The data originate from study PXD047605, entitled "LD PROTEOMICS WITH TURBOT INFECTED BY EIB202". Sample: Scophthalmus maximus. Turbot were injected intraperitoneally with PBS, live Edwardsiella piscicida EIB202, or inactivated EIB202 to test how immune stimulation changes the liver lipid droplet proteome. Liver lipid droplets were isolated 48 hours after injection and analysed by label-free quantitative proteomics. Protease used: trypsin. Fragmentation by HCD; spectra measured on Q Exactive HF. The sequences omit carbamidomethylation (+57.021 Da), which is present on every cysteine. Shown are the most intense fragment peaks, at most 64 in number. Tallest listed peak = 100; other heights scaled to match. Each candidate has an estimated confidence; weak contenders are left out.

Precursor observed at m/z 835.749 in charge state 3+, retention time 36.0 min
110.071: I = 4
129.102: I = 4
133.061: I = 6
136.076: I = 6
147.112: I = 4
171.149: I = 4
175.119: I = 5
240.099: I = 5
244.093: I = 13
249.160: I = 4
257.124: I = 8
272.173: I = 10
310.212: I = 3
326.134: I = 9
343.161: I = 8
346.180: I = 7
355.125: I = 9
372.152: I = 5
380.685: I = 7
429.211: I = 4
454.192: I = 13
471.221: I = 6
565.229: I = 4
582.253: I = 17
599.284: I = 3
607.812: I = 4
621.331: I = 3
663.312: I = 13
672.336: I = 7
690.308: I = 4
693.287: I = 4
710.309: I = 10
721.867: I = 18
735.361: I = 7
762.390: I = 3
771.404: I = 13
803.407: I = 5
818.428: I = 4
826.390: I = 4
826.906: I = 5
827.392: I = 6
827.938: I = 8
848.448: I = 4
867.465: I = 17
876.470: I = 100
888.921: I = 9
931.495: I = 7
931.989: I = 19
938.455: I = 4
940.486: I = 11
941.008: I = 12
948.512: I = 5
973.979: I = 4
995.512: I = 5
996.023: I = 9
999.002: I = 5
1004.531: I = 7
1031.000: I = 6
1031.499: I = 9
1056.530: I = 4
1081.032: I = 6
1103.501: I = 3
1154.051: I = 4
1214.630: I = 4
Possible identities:
1. VVM[Oxidation]VNAVSM[Oxidation]DNVEHAYAVQQLR (prob. 90%)
Mods: oxidation on M3 and oxidation on M9 | Formula: C106H173N31O35S2 | Calculated mass: 2504.2152 Da | Explained intensity: 15% | Bond coverage: 8 of 21 | Order not fixed by the main ion series: S8-V12, E13-L21
Annotated peaks:
- 175.12: y1
- 1214.63: y10
- 607.81: y10++
- 888.92: y15++
- 938.46: y16++
- 973.98: y17++
- 1031.00: y18++
- 1154.05: y20++
- 346.18: b3
- 931.50: y8-NH3
- 999.00: y18-CH4SO++
- 171.15: a2
- 110.07: Imm-H
- 136.08: Imm-Y
- 1031.50: y18++ 13C